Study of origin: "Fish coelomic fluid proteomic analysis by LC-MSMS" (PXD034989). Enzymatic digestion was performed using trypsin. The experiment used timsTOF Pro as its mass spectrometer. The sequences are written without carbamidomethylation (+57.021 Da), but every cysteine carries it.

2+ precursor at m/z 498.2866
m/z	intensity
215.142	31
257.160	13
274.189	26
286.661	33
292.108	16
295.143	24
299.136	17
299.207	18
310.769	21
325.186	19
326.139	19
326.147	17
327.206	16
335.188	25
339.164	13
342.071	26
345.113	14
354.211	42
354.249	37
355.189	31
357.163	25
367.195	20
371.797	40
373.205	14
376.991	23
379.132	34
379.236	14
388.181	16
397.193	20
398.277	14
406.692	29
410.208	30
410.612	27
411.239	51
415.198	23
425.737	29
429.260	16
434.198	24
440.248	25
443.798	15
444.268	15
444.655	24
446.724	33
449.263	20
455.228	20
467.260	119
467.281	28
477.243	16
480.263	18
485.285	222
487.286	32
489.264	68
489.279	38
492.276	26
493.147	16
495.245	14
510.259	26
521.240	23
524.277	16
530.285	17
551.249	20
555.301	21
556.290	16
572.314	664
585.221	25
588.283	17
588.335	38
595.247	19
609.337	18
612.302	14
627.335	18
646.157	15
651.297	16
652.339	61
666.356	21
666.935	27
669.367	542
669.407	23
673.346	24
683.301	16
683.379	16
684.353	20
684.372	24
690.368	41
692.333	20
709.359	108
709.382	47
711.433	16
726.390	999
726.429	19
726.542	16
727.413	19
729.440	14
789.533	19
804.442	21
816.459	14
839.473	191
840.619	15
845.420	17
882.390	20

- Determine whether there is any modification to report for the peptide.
  The answer is no.

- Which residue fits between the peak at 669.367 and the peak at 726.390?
  The difference is 57.023, which corresponds to glycine (G), residue mass 57.021.

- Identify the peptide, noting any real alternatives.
  GVLGPSGGPVR (0.99)

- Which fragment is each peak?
  y8 at 726.390, y6 at 572.314, y7 at 669.367, y5 at 485.285, y9 at 839.473, y8-NH3 at 709.359, y7-NH3 at 652.339, y4-NH3 at 411.239, y3-NH3 at 354.211, prec-H2O^2+ at 489.279, y6^2+ at 286.661, y8-NH3^2+ at 355.189, y2 at 274.189, y7^2+ at 335.188, a4 at 299.207, GPSG internal at 299.136, b4 at 327.206, y2-NH3 at 257.160

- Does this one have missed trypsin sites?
  Zero missed sites.

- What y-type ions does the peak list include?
  y2, y5, y6, y7, y8 and y9.

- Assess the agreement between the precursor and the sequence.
  m/z (calc) = 498.2853; error = +2.7 ppm.

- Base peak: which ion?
  The ion y8 gives the peak at m/z 726.390; it corresponds to the last 8 residues (GPSGGPVR), charge 1+.